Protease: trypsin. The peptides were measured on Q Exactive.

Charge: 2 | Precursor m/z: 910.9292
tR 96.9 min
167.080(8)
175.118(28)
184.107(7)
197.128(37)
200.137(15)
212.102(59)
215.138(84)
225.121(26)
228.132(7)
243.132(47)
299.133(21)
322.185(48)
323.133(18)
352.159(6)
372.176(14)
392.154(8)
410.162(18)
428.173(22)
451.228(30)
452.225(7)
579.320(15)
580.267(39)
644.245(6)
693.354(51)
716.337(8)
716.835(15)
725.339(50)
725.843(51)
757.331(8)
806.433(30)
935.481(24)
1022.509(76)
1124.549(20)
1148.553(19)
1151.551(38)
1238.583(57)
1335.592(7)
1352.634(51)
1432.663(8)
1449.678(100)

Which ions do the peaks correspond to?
{"175.118": "y1", "184.107": "int. PN-CO", "212.102": "int. PN", "215.138": "a2", "225.121": "b2-H2O", "243.132": "b2", "299.133": "int. PNS", "322.185": "y2", "372.176": "b3", "428.173": "int. EPNS", "451.228": "y3", "580.267": "y4", "644.245": "int. PNSESE", "693.354": "y5", "716.337": "y12-H2O++", "716.835": "y12-NH3++", "725.339": "y12++", "725.843": "y12++ 13C", "806.433": "y6", "935.481": "y7", "1022.509": "y8", "1151.551": "y9", "1238.583": "y10", "1335.592": "y11-NH3", "1352.634": "y11", "1432.663": "y12-NH3", "1449.678": "y12"}

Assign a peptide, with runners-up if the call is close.
ELEPNSESEIIEEFR (high)

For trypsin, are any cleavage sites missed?
None were missed.

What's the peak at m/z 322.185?
m/z 322.185: y2, the last 2 residues (FR), charge 1+.

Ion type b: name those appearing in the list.
b2 and b3.

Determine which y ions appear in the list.
y1, y2, y3, y4, y5, y6, y7, y8, y9, y10, y11 and y12.